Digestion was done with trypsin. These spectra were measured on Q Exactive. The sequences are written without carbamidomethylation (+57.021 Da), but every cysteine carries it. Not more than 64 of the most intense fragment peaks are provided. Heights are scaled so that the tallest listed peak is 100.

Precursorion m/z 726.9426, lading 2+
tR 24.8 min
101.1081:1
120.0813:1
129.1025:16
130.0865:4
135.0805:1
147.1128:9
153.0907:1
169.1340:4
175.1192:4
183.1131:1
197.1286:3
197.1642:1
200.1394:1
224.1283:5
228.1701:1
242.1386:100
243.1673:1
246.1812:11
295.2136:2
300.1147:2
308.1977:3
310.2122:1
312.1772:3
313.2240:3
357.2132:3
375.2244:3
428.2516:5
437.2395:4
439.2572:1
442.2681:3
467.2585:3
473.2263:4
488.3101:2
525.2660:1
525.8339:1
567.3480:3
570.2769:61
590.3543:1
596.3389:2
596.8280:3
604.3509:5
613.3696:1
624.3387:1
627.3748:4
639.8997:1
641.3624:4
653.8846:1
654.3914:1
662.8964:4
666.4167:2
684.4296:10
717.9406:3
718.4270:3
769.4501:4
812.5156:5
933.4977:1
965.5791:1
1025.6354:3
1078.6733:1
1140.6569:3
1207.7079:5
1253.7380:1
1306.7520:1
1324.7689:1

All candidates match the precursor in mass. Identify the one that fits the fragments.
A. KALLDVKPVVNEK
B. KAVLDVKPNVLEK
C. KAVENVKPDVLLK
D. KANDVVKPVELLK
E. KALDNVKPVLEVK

The answer is E, KALDNVKPVLEVK. Matched fragment ions of the b and y series: 10 for A, 10 for B, 14 for C, 8 for D and 23 for E.

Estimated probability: 99%
Fragment matches:
147.1128 → y1
246.1812 → y2
375.2244 → y3
488.3101 → y4
684.4296 → y6
812.5156 → y7
1025.6354 → y9
1140.6569 → y10
1253.7380 → y11
627.3748 → y11(2+)
1324.7689 → y12
662.8964 → y12(2+)
200.1394 → b2
313.2240 → b3
428.2516 → b4
641.3624 → b6
769.4501 → b7
965.5791 → b9
1078.6733 → b10
1207.7079 → b11
604.3509 → b11(2+)
1306.7520 → b12
653.8846 → b12(2+)
129.1025 → y1-H2O
130.0865 → y1-NH3
228.1701 → y2-H2O
357.2132 → y3-H2O
666.4167 → y6-H2O
654.3914 → y12-NH3(2+)
183.1131 → b2-NH3
295.2136 → b3-H2O
525.2660 → b5-NH3
624.3387 → b6-NH3
312.1772 → b6-H2O(2+)
101.1081 → a1
613.3696 → a6
717.9406 → precursor-H2O(2+)
718.4270 → precursor-NH3(2+)
310.2122 → PVL internal
439.2572 → PVLE internal